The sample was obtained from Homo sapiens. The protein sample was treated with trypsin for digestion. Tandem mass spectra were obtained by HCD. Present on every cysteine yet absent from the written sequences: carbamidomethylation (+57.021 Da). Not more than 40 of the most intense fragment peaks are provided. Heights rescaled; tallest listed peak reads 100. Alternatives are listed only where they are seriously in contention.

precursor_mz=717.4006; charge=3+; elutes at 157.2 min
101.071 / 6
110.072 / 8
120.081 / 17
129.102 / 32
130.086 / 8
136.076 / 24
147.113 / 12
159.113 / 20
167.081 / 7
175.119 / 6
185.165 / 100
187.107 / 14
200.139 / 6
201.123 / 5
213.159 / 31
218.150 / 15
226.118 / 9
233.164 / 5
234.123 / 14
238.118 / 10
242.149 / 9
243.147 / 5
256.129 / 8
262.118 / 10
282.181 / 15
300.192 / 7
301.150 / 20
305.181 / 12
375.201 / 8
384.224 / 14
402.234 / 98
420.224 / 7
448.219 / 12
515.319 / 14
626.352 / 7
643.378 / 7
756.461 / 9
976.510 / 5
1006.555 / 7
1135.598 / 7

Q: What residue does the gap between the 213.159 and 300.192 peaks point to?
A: Peak-to-peak difference 87.033; matches serine (S), residue mass 87.032.

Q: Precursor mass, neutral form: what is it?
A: Neutral mass = 3 × (m/z − 1.00728) = 2149.180 Da.

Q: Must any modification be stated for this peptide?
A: No modifications to list.

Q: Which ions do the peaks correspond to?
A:
mz,ion
147.113,y1
218.150,y2
305.181,y3
402.234,y4
515.319,y5
643.378,y6
756.461,y7
1006.555,y9
1135.598,y10
213.159,b2
300.192,b3
129.102,y1-18
130.086,y1-17
200.139,y2-18
201.123,y2-17
384.224,y4-18
626.352,y6-17
282.181,b3-18
185.165,a2
159.113,internal VS-28
187.107,internal VS
234.123,internal NF-28
238.118,internal PSA-18
242.149,internal LQ
243.147,internal NK
256.129,internal PSA
262.118,internal NF
301.150,internal SVN
375.201,internal NFI
448.219,internal SVNF
101.071,imm. Q
120.081,imm. F
136.076,imm. Y

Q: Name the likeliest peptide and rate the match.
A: LVSVNFINKESYLQIPSAK
Certainty: 99%

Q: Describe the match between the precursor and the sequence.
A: Using the theoretical m/z of 717.4000, one obtains an error of +0.8 ppm.